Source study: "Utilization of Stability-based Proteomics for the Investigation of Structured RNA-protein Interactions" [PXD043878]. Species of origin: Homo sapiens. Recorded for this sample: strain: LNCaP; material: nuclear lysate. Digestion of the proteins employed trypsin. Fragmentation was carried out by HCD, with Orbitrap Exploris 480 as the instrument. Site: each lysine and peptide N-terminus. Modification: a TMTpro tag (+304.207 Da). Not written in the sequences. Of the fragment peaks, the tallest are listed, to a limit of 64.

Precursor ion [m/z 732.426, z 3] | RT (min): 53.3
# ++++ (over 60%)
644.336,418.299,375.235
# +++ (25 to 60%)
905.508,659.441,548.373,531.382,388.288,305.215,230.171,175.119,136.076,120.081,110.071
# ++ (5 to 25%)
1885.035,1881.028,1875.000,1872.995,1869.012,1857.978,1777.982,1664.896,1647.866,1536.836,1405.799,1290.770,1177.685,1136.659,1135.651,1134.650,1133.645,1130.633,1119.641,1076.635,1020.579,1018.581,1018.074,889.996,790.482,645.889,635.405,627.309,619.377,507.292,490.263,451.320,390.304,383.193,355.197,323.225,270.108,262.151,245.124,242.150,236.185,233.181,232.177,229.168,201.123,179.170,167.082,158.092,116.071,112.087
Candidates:
* LLQMDLTKPGDISR 0.99
Elemental formula: C84[13C]14H169N21[15N]4O28S; Calculated mass: 2194.2641 Da; Share of listed intensity explained: 59%; Backbone bonds with an ion: 12 of 13; Protein: 11-beta-hydroxysteroid dehydrogenase type 2 (HSD11B2, P80365); Location: 134-147; Residues whose order the peaks leave open: P9-G10
Peak labels:
y3: 375.235
b1: 418.299
y6: 644.336
y1: 175.119
intact tag: 305.215
b5: 905.508
b2: 531.382
b3: 659.441
a1: 390.304
int(PGD): 270.108
y9: 1290.770
y9(2+): 645.889
y11: 1536.836
y6-NH3: 627.309
y2-NH3: 245.124
y1-NH3: 158.092
y10: 1405.799
y2: 262.151
y8: 1177.685
b7: 1119.641
y12: 1664.896
int(LQ): 242.150
y13: 1777.982
y7: 1076.635
imm. R-NH3: 112.087
int(IS): 201.123
int(PGDI): 383.193
y12-NH3: 1647.866
b4: 790.482
y4: 490.263